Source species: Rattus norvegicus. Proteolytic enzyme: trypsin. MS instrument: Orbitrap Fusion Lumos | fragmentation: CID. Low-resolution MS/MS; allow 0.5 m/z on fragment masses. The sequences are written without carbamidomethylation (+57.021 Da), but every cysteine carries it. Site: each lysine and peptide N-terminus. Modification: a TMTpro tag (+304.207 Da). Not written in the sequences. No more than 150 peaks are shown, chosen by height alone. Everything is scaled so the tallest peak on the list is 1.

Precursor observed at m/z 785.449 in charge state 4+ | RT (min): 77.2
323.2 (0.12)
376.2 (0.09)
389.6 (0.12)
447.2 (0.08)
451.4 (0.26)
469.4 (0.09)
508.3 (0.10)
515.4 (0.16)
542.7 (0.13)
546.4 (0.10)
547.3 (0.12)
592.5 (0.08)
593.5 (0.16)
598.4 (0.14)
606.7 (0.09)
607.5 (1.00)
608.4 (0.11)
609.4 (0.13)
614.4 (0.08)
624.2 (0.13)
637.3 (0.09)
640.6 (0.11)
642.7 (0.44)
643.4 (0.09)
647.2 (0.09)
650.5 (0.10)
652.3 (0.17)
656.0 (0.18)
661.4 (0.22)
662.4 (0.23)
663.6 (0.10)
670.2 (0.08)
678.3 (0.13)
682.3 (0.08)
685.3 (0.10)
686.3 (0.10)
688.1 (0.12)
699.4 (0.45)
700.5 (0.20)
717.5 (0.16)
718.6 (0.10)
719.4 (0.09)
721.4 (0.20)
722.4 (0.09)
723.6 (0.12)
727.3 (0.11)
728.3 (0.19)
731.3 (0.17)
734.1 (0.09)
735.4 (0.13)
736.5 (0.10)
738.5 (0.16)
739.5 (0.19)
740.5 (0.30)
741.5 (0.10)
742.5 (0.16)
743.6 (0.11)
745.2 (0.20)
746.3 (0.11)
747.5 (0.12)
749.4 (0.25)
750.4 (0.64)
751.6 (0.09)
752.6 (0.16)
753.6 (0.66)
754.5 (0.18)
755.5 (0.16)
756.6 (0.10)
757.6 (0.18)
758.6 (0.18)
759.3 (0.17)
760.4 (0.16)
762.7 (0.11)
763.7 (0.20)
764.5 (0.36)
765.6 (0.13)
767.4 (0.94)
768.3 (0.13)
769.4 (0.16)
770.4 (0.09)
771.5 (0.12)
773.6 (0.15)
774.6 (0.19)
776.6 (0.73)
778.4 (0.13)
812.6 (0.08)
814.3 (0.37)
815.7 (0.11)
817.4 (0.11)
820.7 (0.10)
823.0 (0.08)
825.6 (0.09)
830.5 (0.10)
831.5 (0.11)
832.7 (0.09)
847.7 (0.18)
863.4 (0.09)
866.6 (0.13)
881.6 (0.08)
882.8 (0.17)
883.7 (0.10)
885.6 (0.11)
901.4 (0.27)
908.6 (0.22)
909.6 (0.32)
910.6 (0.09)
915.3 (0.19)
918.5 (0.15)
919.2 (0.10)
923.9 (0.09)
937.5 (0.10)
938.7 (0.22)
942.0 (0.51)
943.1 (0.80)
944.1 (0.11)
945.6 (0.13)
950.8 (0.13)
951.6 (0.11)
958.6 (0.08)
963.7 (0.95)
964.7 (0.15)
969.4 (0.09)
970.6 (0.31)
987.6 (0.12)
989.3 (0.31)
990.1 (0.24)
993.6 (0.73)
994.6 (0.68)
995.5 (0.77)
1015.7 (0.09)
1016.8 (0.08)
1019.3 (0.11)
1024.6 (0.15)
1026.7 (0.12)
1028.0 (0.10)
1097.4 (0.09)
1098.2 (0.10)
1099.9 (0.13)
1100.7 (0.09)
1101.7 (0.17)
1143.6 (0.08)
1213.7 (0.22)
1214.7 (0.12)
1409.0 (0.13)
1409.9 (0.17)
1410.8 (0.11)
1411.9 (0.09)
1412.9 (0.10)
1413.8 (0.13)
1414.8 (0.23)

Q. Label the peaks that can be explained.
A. b5^2 at 607.5; y17^2 at 963.7; y6 at 699.4; y17^3 at 642.7; a3 at 909.6; b21^3 at 989.3; b5 at 1213.7; y6+i at 700.5; y16^2 at 915.3; b11^2 at 847.7; y19^2 at 1101.7; b13^2 at 918.5; y15^2 at 866.6; y11^2 at 723.6; b5+i at 1214.7; b3 at 937.5; b1 at 376.2; y14^2 at 823.0

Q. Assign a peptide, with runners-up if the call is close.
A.
* AKEFEPPSAGAAATAKPGQEIR - secure